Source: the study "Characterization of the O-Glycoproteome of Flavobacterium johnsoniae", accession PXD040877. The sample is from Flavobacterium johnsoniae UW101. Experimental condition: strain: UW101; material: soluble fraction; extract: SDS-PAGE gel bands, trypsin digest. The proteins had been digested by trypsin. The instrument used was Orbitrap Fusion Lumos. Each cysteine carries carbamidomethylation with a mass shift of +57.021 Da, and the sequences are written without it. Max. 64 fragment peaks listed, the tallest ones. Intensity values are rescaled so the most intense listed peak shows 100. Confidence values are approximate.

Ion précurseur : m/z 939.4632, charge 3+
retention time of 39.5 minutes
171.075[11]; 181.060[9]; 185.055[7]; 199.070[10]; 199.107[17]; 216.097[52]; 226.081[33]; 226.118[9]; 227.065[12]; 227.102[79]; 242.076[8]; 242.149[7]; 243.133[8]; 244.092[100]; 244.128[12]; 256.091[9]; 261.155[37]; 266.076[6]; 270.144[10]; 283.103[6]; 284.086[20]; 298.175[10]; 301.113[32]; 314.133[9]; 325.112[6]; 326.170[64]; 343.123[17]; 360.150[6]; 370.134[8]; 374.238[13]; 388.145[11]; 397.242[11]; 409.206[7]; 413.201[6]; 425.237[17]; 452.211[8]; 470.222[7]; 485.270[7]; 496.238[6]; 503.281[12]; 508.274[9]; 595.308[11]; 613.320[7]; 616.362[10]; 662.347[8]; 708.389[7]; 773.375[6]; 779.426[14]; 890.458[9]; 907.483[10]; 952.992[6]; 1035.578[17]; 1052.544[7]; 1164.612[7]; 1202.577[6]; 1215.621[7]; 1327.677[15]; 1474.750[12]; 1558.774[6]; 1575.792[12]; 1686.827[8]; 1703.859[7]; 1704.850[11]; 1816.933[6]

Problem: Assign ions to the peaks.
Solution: 199.107 PE-28 internal, 216.097 a2, 226.081 b2-18, 227.065 b2-17, 227.102 PE internal, 242.149 IQ internal, 243.133 LE internal, 244.092 b2, 244.128 y2-17, 261.155 y2, 283.103 b3-18, 284.086 b3-17, 301.113 b3, 314.133 SPE internal, 326.170 PEV internal, 360.150 a4, 370.134 b4-18, 374.238 y3, 388.145 b4, 413.201 SPEV internal, 425.237 PEVV internal, 485.270 y4-18, 503.281 y4, 613.320 PEVVTS internal, 616.362 y5, 779.426 y6, 890.458 y7-17, 907.483 y7, 1035.578 y8, 1052.544 y17^2, 1164.612 y9, 1327.677 y10, 1474.750 y11, 1558.774 y12-17, 1575.792 y12, 1686.827 y13-17, 1703.859 y13, 1704.850 y13+i, 1816.933 y14

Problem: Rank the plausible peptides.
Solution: NEGSPEVVTSIQTFYEKQYLEINK
Match probability: 99%